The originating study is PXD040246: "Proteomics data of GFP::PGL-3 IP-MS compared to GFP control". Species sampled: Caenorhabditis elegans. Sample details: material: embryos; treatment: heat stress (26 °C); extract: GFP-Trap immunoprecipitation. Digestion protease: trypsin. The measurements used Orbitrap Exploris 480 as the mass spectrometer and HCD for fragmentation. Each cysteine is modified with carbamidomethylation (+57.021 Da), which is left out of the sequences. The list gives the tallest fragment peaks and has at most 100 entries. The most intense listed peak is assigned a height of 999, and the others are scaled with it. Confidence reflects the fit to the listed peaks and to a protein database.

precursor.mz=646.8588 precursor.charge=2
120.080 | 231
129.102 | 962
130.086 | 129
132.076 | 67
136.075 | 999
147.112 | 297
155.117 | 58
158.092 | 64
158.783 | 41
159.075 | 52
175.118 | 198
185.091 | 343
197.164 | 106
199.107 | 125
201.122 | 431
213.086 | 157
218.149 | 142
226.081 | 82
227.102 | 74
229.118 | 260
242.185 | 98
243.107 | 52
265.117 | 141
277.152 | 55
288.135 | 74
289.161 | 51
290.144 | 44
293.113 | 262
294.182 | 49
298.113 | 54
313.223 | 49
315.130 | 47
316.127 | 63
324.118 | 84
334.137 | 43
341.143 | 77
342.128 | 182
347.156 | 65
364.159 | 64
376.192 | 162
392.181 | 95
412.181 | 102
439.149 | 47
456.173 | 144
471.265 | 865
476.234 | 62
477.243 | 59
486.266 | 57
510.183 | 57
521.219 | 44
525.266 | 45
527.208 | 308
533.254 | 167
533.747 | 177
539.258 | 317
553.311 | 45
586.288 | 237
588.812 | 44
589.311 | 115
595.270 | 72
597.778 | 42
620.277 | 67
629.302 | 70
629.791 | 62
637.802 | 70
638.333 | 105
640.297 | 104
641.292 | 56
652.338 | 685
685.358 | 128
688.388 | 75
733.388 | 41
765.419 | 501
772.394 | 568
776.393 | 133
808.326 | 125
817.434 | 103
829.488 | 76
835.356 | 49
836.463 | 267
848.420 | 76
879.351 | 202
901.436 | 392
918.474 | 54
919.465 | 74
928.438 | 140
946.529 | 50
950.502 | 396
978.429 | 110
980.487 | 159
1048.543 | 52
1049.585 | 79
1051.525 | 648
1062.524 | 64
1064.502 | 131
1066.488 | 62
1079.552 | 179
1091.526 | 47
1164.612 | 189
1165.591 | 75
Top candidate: KIAYEVLEEAK
Probability correct: 99%
Mods: none
Elemental formula: C59H97N13O19
Calculated monoisotopic mass: 1291.7024 Da
Mass error: +0.5 ppm
Protein match: NADP-dependent oxidoreductase domain-containing protein (CELE_F53F1.2, P91997)
Residues: 139-149
Taxon: Caenorhabditis elegans
Order taken from the database: none
Peak assignments:
147.112,y1
218.149,y2
476.234,y4
589.311,y5
688.388,y6
817.434,y7
980.487,y8
1051.525,y9
1164.612,y10
242.185,b2
313.223,b3
946.529,b8
129.102,y1-H2O
130.086,y1-NH3
201.122,y2-NH3
638.333,precursor-NH3^2
392.181,int. YEV
136.075,imm. Y